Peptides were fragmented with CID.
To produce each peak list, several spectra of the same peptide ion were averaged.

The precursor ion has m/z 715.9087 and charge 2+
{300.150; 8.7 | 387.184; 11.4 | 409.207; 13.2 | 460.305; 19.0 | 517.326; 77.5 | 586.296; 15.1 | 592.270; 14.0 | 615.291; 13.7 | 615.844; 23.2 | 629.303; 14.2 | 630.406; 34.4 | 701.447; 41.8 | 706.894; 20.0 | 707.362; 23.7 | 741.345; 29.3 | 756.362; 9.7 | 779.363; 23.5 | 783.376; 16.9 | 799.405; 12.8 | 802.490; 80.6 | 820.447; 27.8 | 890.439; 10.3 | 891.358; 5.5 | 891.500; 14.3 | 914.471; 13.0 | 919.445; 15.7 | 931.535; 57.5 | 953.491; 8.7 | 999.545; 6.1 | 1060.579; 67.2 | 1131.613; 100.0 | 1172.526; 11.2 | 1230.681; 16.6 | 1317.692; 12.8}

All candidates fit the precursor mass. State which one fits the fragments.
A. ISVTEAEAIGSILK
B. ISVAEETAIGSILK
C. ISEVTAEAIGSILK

Answer: B, ISVAEETAIGSILK. Looking at matched b and y ions, we get 9 for A, 13 for B and 8 for C.

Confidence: near certain, 99%
Peak assignments:
m/z 300.150: internal VAE
m/z 387.184: internal SVAE
m/z 460.305: y4
m/z 517.326: y5
m/z 615.844: y12^2+
m/z 629.303: b6
m/z 630.406: y6
m/z 701.447: y7
m/z 706.894: parent-H2O^2+
m/z 783.376: b8-H2O
m/z 802.490: y8
m/z 914.471: b9
m/z 931.535: y9
m/z 953.491: b10-H2O
m/z 1060.579: y10
m/z 1131.613: y11
m/z 1230.681: y12
m/z 1317.692: y13